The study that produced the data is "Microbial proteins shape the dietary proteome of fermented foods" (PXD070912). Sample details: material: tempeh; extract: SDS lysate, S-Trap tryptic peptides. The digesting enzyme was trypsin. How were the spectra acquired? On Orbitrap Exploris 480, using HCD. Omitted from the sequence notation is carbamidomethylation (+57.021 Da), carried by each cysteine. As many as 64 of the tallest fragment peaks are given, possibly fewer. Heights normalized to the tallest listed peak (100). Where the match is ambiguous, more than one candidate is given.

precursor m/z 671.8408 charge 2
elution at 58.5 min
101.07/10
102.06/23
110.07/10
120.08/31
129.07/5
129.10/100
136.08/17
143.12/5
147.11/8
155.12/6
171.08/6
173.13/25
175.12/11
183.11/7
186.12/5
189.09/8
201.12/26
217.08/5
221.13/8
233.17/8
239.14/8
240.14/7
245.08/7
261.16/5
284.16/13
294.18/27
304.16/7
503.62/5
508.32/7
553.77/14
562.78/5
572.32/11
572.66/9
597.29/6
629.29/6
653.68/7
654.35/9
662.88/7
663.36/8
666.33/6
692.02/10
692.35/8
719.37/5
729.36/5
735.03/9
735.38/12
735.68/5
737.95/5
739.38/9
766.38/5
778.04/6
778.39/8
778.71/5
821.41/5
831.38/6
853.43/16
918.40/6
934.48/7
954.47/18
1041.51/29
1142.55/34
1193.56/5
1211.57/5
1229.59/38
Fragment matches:
120.08	immonium F
173.13	a2
183.11	b2-H2O
201.12	b2
284.16	b3-H2O
294.18	y2
508.32	y4
562.78	y10-H2O^2+
739.38	y6
853.43	y7
918.40	b9-H2O
954.47	y8
1041.51	y9
1142.55	y10
1211.57	y11-H2O
1229.59	y11
Best match: ISTSTNCATIKF
Reliability: 99%
Not ruled out: nothing close
Modifications: only the fixed ones; Cleavages seen: 8 of 11; Precursor neutral mass: 1341.667 Da